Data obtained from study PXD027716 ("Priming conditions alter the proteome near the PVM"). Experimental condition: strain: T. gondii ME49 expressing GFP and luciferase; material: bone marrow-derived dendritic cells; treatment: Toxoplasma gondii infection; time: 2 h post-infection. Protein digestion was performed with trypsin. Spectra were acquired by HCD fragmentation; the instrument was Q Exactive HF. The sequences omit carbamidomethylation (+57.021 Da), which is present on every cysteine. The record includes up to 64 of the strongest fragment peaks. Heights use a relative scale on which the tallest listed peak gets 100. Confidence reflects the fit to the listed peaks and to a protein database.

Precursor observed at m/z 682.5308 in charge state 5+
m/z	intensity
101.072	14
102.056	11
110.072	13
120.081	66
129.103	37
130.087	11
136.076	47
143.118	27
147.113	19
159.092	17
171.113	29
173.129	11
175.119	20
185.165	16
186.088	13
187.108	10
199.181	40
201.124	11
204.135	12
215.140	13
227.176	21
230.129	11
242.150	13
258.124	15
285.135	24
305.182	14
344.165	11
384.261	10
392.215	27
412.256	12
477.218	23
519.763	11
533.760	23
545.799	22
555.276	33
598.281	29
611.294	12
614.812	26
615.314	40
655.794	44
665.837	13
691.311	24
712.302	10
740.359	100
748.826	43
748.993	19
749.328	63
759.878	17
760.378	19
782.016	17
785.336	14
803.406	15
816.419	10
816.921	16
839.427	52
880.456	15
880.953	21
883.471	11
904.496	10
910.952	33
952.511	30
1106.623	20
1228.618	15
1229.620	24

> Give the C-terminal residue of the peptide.
That is lysine (K).

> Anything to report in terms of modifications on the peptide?
Yes, namely oxidation on M19.

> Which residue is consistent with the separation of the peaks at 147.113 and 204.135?
It works out to 57.022, which fits glycine (G) (residue mass 57.021).

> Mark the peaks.
101.072  immonium Q
102.056  immonium E
110.072  immonium H
120.081  immonium F
129.103  y1-H2O
130.087  y1-NH3
136.076  immonium Y
147.113  y1
186.088  GQ internal
187.108  y2-NH3
199.181  LL-CO internal
204.135  y2
227.176  LL internal
285.135  b2
305.182  y3
344.165  PM[Oxidation]V internal
392.215  y4
477.218  b8 2+
533.760  b9 2+
555.276  y5
598.281  b10 2+
655.794  b11 2+
691.311  b12 2+
740.359  y7
748.826  b13 2+
748.993  b19 3+
749.328  b13 2+ iso1
782.016  b20 3+
785.336  b6
839.427  y8
883.471  y16 2+
952.511  y9

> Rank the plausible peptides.
FHEFHSPALEDADFDNKPM[Oxidation]VLLVGQYSTGK
ID confidence: confident, 99%

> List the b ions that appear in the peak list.
b2, b6, b8, b9, b10, b11, b12, b13, b19 and b20.

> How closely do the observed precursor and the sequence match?
Taking 682.5299 as the calculated m/z, the error equals +1.3 ppm.

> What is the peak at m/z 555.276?
At m/z 555.276 the ion is y5, which denotes the last 5 residues (YSTGK), charge 1+.